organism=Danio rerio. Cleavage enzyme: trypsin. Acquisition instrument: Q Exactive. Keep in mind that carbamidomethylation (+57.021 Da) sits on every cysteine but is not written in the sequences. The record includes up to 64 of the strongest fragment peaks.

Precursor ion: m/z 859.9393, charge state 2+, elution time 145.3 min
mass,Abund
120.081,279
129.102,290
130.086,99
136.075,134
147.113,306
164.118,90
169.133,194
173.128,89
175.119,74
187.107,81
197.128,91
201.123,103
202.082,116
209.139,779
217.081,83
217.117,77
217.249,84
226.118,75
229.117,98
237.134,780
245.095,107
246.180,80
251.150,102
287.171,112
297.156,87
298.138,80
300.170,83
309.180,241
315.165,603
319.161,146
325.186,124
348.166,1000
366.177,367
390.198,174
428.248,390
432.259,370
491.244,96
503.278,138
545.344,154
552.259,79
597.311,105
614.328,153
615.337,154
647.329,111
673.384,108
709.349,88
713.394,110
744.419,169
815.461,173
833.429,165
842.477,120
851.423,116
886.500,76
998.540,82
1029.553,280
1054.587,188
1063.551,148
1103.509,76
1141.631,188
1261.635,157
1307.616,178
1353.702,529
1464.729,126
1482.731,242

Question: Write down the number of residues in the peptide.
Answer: Residues: 18.

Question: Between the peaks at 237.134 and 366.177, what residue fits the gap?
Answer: Observed difference: 129.043. Matching residue: glutamate (E). Residue mass: 129.043.

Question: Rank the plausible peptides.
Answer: HVEPDSPAAAAGLLAGDK
Certainty: 0.99

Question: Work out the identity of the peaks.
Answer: 129.102: y1-H2O; 130.086: y1-NH3; 147.113: y1; 201.123: internal VE-CO; 209.139: a2; 229.117: internal VE; 237.134: b2; 319.161: y3; 348.166: b3-H2O; 366.177: b3; 390.198: y4; 503.278: y5; 552.259: b12^2+; 673.384: y7; 744.419: y8; 815.461: y9; 851.423: precursor-NH3^2+; 886.500: y10; 1054.587: y12; 1103.509: b12; 1353.702: y15; 1464.729: y16-H2O; 1482.731: y16